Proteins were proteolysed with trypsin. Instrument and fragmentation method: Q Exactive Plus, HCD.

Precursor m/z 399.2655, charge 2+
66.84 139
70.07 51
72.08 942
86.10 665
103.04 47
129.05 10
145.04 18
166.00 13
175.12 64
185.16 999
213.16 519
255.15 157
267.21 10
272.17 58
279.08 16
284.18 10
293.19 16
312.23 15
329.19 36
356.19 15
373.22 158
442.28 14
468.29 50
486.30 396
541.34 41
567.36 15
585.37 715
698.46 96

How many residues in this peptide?
Peptide length = 7 residues.

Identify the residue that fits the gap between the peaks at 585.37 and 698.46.
Observed difference: 113.09. Matching residue: leucine or isoleucine (L/I). Residue mass: 113.08.

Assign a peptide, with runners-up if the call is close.
VLVLTPR (prob. 0.99)

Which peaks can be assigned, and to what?
70.07 imm P; 72.08 imm V; 86.10 imm L/I; 175.12 y1; 185.16 a2; 213.16 b2; 255.15 y2-NH3; 272.17 y2; 284.18 y5-H2O(2+); 293.19 y5(2+); 312.23 b3; 356.19 y3-NH3; 373.22 y3; 468.29 y4-H2O; 486.30 y4; 567.36 y5-H2O; 585.37 y5; 698.46 y6

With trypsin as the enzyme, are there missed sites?
Zero missed sites.

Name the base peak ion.
m/z 185.16, ion a2, the first 2 residues (VL), charge 1+, minus CO.

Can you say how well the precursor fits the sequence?
We calculate m/z 399.2658, so the error is -0.8 ppm.

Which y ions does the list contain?
y1, y2, y3, y4, y5 and y6.